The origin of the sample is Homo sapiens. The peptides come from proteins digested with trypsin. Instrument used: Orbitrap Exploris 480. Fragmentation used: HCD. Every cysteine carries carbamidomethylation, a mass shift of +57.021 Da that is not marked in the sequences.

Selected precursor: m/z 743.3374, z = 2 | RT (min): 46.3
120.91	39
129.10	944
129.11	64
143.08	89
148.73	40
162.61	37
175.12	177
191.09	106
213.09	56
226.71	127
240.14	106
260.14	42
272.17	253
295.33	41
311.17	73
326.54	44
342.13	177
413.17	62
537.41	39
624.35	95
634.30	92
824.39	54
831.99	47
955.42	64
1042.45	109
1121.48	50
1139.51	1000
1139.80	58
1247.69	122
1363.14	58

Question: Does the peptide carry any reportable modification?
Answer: No modification to report.

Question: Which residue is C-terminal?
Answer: The residue is arginine (R).

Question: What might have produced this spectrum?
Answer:
1) SMKPSMYEELDR, 99%

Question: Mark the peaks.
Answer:
y1 175.12
y6 824.39
y7 955.42
y8 1042.45
y9 1139.51
y10^2 634.30
a2 191.09
imm(R) 129.11

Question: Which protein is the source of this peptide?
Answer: Jerky protein homolog-like (JRKL, Q9Y4A0), residues 70 to 81.